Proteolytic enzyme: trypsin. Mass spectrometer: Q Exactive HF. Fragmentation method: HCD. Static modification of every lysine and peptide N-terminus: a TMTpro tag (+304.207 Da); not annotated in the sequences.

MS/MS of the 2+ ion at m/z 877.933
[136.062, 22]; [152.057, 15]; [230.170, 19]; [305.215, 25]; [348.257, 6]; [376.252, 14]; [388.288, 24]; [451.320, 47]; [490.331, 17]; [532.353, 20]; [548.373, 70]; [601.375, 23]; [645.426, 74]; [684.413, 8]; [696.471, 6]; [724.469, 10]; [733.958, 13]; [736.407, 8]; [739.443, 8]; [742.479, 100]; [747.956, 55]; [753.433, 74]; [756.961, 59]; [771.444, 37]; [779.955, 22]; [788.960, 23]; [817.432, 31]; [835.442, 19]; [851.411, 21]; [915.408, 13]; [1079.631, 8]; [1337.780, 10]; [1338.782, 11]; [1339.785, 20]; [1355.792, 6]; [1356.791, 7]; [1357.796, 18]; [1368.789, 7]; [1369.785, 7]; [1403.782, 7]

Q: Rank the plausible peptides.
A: ARS[Phospho]M[Oxidation]S[Phospho]PPPK (prob. 99%)

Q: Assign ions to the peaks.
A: y1 (451.32); y2 (548.37); y3 (645.43); y4 (742.48); b1 (376.25); b2 (532.35); y4-H2O (724.47); b3-H3PO4 (601.38); b5-H3PO4 (915.41); a1 (348.26); tag ion (305.22)

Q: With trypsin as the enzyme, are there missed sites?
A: 1 (after R2).

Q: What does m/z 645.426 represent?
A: The ion at m/z 645.426 is y3, corresponding to the last 3 residues (PPK), charge 1+.

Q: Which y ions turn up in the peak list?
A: y1, y2, y3 and y4.